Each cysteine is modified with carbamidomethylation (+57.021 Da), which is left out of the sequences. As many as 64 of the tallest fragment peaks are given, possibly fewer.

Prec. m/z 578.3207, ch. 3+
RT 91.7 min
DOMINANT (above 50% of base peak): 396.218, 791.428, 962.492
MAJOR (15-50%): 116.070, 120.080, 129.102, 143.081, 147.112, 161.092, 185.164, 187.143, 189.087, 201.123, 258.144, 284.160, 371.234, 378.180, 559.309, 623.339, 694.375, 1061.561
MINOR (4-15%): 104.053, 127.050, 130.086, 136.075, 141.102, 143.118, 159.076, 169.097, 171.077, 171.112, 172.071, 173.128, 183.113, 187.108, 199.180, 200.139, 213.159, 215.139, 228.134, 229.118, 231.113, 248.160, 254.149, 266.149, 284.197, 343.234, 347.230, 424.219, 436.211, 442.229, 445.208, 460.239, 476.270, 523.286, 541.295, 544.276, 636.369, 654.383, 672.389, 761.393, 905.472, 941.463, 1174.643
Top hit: STLSAVLVGNPAFEVTK
Confidence: 0.99
Theoretical neutral mass: 1731.9407 Da; Precursor error: -0.2 ppm; Intensity explained: 80%; Protein's organism: Bacteroides intestinalis; Order not fixed by the main ion series: S1-T2, L3-A5
Interpreted peaks:
- 147.11: y1
- 248.16: y2
- 347.23: y3
- 476.27: y4
- 623.34: y5
- 694.38: y6
- 791.43: y7
- 396.22: y7^2
- 905.47: y8
- 962.49: y9
- 1061.56: y10
- 1174.64: y11
- 189.09: b2
- 460.24: b5
- 559.31: b6
- 672.39: b7
- 129.10: y1-H2O
- 130.09: y1-NH3
- 116.07: y2-NH3^2
- 171.08: b2-H2O
- 284.16: b3-H2O
- 442.23: b5-H2O
- 541.30: b6-H2O
- 654.38: b7-H2O
- 161.09: a2
- 141.10: internal-PA-CO
- 143.12: internal-AV-CO
- 159.08: internal-SA
- 169.10: internal-PA
- 171.11: internal-AV
- 172.07: internal-GN
- 173.13: internal-LS-CO
- 183.11: internal-LS-H2O
- 185.16: internal-VL-CO
- 187.14: internal-TL-CO
- 201.12: internal-LS
- 213.16: internal-VL
- 215.14: internal-TL
- 229.12: internal-EV
- 258.14: internal-SAV
- 284.20: internal-AVL
- 445.21: internal-PAFE
- 544.28: internal-PAFEV
- 120.08: imm(F)

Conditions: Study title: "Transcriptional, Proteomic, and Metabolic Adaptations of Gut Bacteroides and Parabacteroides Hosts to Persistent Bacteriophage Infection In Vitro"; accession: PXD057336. The peptides come from proteins digested with trypsin. Instrument: Orbitrap Exploris 480; fragmentation: HCD.